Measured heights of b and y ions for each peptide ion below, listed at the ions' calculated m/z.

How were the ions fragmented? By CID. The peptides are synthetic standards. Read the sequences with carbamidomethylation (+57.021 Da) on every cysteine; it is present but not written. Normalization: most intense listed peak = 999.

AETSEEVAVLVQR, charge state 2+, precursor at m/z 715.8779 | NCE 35
Peak: 302.13, Intensity: 20 b_3
Peak: 303.18, Intensity: 170 y_2
Peak: 402.25, Intensity: 480 y_3
Peak: 515.33, Intensity: 999 y_4
Peak: 518.21, Intensity: 40 b_5
Peak: 614.40, Intensity: 360 y_5
Peak: 615.84, Intensity: 140 y_11^2
Peak: 647.25, Intensity: 70 b_6
Peak: 680.36, Intensity: 10 y_12^2
Peak: 685.44, Intensity: 480 y_6
Peak: 746.32, Intensity: 160 b_7
Peak: 784.50, Intensity: 190 y_7
Peak: 817.36, Intensity: 220 b_8
Peak: 913.55, Intensity: 180 y_8
Peak: 916.43, Intensity: 589 b_9
Peak: 1029.51, Intensity: 360 b_10
Peak: 1042.59, Intensity: 50 y_9
Peak: 1128.58, Intensity: 170 b_11
Peak: 1129.62, Intensity: 150 y_10
Peak: 1230.67, Intensity: 30 y_11
Peak: 1256.64, Intensity: 30 b_12

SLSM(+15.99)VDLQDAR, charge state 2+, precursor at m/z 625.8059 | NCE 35
Peak: 201.12, Intensity: 20 b_2
Peak: 246.16, Intensity: 140 y_2
Peak: 288.16, Intensity: 30 b_3
Peak: 361.18, Intensity: 150 y_3
Peak: 435.19, Intensity: 60 b_4
Peak: 482.23, Intensity: 40 y_8^2
Peak: 489.24, Intensity: 190 y_4
Peak: 525.75, Intensity: 999 y_9^2
Peak: 534.26, Intensity: 170 b_5
Peak: 582.29, Intensity: 30 y_10^2
Peak: 602.33, Intensity: 140 y_5
Peak: 649.29, Intensity: 50 b_6
Peak: 717.35, Intensity: 509 y_6
Peak: 762.37, Intensity: 80 b_7
Peak: 816.42, Intensity: 310 y_7
Peak: 890.43, Intensity: 70 b_8
Peak: 963.46, Intensity: 70 y_8
Peak: 1005.46, Intensity: 80 b_9
Peak: 1050.49, Intensity: 190 y_9
Peak: 1076.49, Intensity: 30 b_10

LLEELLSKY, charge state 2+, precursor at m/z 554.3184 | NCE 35
Peak: 182.08, Intensity: 220 y_1
Peak: 227.18, Intensity: 80 b_2
Peak: 310.18, Intensity: 50 y_2
Peak: 356.22, Intensity: 30 b_3
Peak: 397.21, Intensity: 110 y_3
Peak: 441.23, Intensity: 50 y_7^2
Peak: 463.78, Intensity: 370 b_8^2
Peak: 485.26, Intensity: 70 b_4
Peak: 497.78, Intensity: 90 y_8^2
Peak: 510.29, Intensity: 150 y_4
Peak: 598.34, Intensity: 170 b_5
Peak: 623.38, Intensity: 50 y_5
Peak: 711.43, Intensity: 340 b_6
Peak: 752.42, Intensity: 80 y_6
Peak: 798.46, Intensity: 220 b_7
Peak: 881.46, Intensity: 280 y_7
Peak: 926.56, Intensity: 999 b_8
Peak: 994.55, Intensity: 20 y_8

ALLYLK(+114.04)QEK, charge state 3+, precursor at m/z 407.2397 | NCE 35
Peak: 185.13, Intensity: 90 b_2
Peak: 298.21, Intensity: 20 b_3
Peak: 323.68, Intensity: 20 y_4^2
Peak: 380.22, Intensity: 40 y_5^2
Peak: 461.28, Intensity: 130 b_4
Peak: 518.30, Intensity: 999 y_7^2
Peak: 574.36, Intensity: 30 b_5
Peak: 646.35, Intensity: 10 y_4
Peak: 759.44, Intensity: 20 y_5

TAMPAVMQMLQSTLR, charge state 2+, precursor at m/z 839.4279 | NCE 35
Peak: 389.25, Intensity: 37 y_3
Peak: 476.28, Intensity: 185 y_4
Peak: 571.29, Intensity: 111 b_6
Peak: 604.34, Intensity: 148 y_5
Peak: 687.87, Intensity: 999 y_12^2
Peak: 702.33, Intensity: 37 b_7
Peak: 717.43, Intensity: 111 y_6
Peak: 753.39, Intensity: 333 y_13^2
Peak: 830.39, Intensity: 111 b_8
Peak: 848.47, Intensity: 74 y_7
Peak: 961.43, Intensity: 74 b_9
Peak: 976.52, Intensity: 111 y_8
Peak: 1074.51, Intensity: 111 b_10
Peak: 1107.56, Intensity: 185 y_9
Peak: 1202.57, Intensity: 111 b_11
Peak: 1206.63, Intensity: 37 y_10
Peak: 1374.72, Intensity: 111 y_12

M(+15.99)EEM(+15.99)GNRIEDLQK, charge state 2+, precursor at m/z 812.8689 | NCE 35
Peak: 388.26, Intensity: 856 y_3
Peak: 503.28, Intensity: 428 y_4
Peak: 619.24, Intensity: 285 b_10^2
Peak: 674.83, Intensity: 428 y_11^2
Peak: 739.82, Intensity: 428 b_12^2
Peak: 1122.46, Intensity: 428 b_9
Peak: 1237.48, Intensity: 999 b_10
Peak: 1350.57, Intensity: 285 b_11
Peak: 1478.62, Intensity: 143 b_12

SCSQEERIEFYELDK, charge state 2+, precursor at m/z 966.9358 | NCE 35
Peak: 335.10, Intensity: 14 b_3
Peak: 375.22, Intensity: 385 y_3
Peak: 439.18, Intensity: 14 b_7^2
Peak: 463.16, Intensity: 29 b_4
Peak: 504.27, Intensity: 314 y_4
Peak: 528.77, Intensity: 43 y_8^2
Peak: 560.24, Intensity: 100 b_9^2
Peak: 592.20, Intensity: 71 b_5
Peak: 606.82, Intensity: 29 y_9^2
Peak: 633.77, Intensity: 86 b_10^2
Peak: 667.33, Intensity: 485 y_5
Peak: 671.34, Intensity: 57 y_10^2
Peak: 715.31, Intensity: 43 b_11^2
Peak: 721.25, Intensity: 43 b_6
Peak: 735.86, Intensity: 43 y_11^2
Peak: 779.83, Intensity: 71 b_12^2
Peak: 799.89, Intensity: 14 y_12^2
Peak: 814.40, Intensity: 628 y_6
Peak: 836.37, Intensity: 114 b_13^2
Peak: 877.35, Intensity: 357 b_7
Peak: 893.88, Intensity: 43 b_14^2
Peak: 923.42, Intensity: 300 y_14^2
Peak: 943.44, Intensity: 200 y_7
Peak: 990.43, Intensity: 257 b_8
Peak: 1056.52, Intensity: 114 y_8
Peak: 1119.47, Intensity: 999 b_9
Peak: 1212.63, Intensity: 185 y_9
Peak: 1266.54, Intensity: 599 b_10
Peak: 1341.67, Intensity: 128 y_10
Peak: 1429.61, Intensity: 357 b_11
Peak: 1470.71, Intensity: 57 y_11
Peak: 1558.65, Intensity: 371 b_12
Peak: 1671.73, Intensity: 157 b_13
Peak: 1786.76, Intensity: 86 b_14

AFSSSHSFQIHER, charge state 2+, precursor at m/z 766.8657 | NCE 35
Peak: 304.16, Intensity: 90 y_2
Peak: 306.14, Intensity: 30 b_3
Peak: 309.14, Intensity: 20 b_6^2
Peak: 352.65, Intensity: 20 b_7^2
Peak: 393.18, Intensity: 60 b_4
Peak: 415.22, Intensity: 30 y_6^2
Peak: 426.19, Intensity: 60 b_8^2
Peak: 441.22, Intensity: 320 y_3
Peak: 458.74, Intensity: 20 y_7^2
Peak: 480.21, Intensity: 40 b_5
Peak: 490.22, Intensity: 80 b_9^2
Peak: 527.26, Intensity: 180 y_8^2
Peak: 546.76, Intensity: 60 b_10^2
Peak: 554.30, Intensity: 260 y_4
Peak: 570.78, Intensity: 120 y_9^2
Peak: 614.30, Intensity: 130 y_10^2
Peak: 615.29, Intensity: 50 b_11^2
Peak: 617.27, Intensity: 320 b_6
Peak: 657.81, Intensity: 619 y_11^2
Peak: 679.81, Intensity: 80 b_12^2
Peak: 682.36, Intensity: 270 y_5
Peak: 704.30, Intensity: 200 b_7
Peak: 731.35, Intensity: 330 y_12^2
Peak: 829.43, Intensity: 340 y_6
Peak: 851.37, Intensity: 110 b_8
Peak: 916.46, Intensity: 999 y_7
Peak: 979.43, Intensity: 160 b_9
Peak: 1053.52, Intensity: 450 y_8
Peak: 1092.51, Intensity: 260 b_10
Peak: 1140.55, Intensity: 150 y_9
Peak: 1227.59, Intensity: 100 y_10
Peak: 1229.57, Intensity: 160 b_11
Peak: 1314.62, Intensity: 70 y_11
Peak: 1358.61, Intensity: 190 b_12

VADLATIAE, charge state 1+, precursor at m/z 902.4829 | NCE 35
Peak: 399.22, Intensity: 42 b_4
Peak: 433.23, Intensity: 21 y_4
Peak: 470.26, Intensity: 83 b_5
Peak: 571.31, Intensity: 166 b_6
Peak: 684.39, Intensity: 999 b_7
Peak: 755.43, Intensity: 520 b_8

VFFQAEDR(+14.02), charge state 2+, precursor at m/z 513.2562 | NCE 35
Peak: 189.13, Intensity: 20 y_1
Peak: 247.14, Intensity: 310 b_2
Peak: 304.16, Intensity: 60 y_2
Peak: 390.19, Intensity: 420 y_6^2
Peak: 394.21, Intensity: 100 b_3
Peak: 433.20, Intensity: 170 y_3
Peak: 463.72, Intensity: 100 y_7^2
Peak: 504.24, Intensity: 470 y_4
Peak: 522.27, Intensity: 30 b_4
Peak: 593.31, Intensity: 80 b_5
Peak: 632.30, Intensity: 260 y_5
Peak: 722.35, Intensity: 30 b_6
Peak: 779.37, Intensity: 999 y_6
Peak: 837.38, Intensity: 20 b_7
Peak: 926.44, Intensity: 40 y_7

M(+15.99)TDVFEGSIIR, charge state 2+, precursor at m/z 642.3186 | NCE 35
Peak: 249.09, Intensity: 158 b_2
Peak: 288.20, Intensity: 88 y_2
Peak: 364.12, Intensity: 158 b_3
Peak: 401.29, Intensity: 105 y_3
Peak: 463.19, Intensity: 386 b_4
Peak: 488.32, Intensity: 70 y_4
Peak: 545.34, Intensity: 438 y_5
Peak: 610.25, Intensity: 350 b_5
Peak: 674.38, Intensity: 386 y_6
Peak: 739.30, Intensity: 140 b_6
Peak: 796.32, Intensity: 18 b_7
Peak: 821.45, Intensity: 999 y_7
Peak: 883.35, Intensity: 18 b_8
Peak: 920.52, Intensity: 210 y_8
Peak: 996.43, Intensity: 35 b_9
Peak: 1035.55, Intensity: 245 y_9
Peak: 1109.52, Intensity: 53 b_10
Peak: 1136.59, Intensity: 18 y_10